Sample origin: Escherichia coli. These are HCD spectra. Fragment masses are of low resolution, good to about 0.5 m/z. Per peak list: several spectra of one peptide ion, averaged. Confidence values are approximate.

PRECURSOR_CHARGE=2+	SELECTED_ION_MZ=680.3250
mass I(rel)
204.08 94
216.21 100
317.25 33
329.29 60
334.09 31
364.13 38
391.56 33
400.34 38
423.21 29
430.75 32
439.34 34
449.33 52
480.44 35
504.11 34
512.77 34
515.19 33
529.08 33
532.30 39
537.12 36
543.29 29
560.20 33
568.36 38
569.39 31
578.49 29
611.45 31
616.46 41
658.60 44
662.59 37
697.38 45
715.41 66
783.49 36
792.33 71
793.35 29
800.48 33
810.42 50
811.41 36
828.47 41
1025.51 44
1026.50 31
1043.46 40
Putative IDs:
#1 TSYSEFLSQLAN 99%
PTMs: none
Elemental formula: C60H90N14O22
Theoretical neutral mass: 1358.6354 Da
Matched intensity: 29%
Bonds covered: 6 of 11
Protein match: High-affinity zinc uptake system protein ZnuA (znuA, P39172)
Position in protein: 290-301
Organism: Escherichia coli
Order taken from the database: T1-S4, S8-Q9, A11-N12
Ions assigned: 204.08 [y(2)] | 317.25 [y(3)] | 532.30 [y(5)] | 792.33 [y(7)] | 439.34 [b(4)] | 568.36 [b(5)] | 715.41 [b(6)] | 828.47 [b(7)] | 1043.46 [b(9)] | 793.35 [y(7)+i]